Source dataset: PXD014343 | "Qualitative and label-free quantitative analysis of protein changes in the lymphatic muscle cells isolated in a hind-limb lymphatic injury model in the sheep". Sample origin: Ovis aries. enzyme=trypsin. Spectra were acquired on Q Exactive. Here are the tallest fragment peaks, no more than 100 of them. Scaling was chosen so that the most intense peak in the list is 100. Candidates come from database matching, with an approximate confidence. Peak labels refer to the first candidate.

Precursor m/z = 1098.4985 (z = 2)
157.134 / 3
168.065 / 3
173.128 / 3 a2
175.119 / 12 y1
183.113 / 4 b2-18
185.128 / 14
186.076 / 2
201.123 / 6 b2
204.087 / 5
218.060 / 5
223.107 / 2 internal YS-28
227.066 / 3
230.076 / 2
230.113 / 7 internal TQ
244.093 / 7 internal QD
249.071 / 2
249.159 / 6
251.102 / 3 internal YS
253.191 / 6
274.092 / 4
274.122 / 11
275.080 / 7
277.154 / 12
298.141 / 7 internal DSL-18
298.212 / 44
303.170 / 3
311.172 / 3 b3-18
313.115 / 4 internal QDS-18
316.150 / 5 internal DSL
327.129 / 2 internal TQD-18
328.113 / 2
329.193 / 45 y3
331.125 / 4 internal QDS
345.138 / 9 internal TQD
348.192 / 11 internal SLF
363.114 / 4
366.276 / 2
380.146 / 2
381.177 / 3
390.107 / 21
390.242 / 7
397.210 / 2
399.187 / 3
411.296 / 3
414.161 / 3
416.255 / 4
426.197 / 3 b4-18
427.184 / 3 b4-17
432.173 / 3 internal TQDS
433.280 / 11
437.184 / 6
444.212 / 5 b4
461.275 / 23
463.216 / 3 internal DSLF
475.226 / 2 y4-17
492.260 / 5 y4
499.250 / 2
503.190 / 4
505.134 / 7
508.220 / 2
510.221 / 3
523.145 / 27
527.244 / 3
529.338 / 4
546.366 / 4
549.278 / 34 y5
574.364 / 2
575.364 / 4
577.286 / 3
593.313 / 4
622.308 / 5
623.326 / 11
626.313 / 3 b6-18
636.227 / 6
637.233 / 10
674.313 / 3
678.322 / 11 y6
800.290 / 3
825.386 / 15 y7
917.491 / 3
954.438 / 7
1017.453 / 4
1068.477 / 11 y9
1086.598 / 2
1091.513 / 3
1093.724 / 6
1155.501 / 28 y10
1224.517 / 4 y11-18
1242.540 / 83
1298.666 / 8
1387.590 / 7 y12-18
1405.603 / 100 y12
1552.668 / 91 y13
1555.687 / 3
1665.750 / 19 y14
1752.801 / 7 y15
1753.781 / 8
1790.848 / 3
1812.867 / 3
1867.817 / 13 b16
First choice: VTQDSLFYSSNEFEGYPGR (very high, 99%)
Modifications: none | Elemental formula: C98H138N24O34 | Precursor mass error: +0.8 ppm | Matched intensity: 52% | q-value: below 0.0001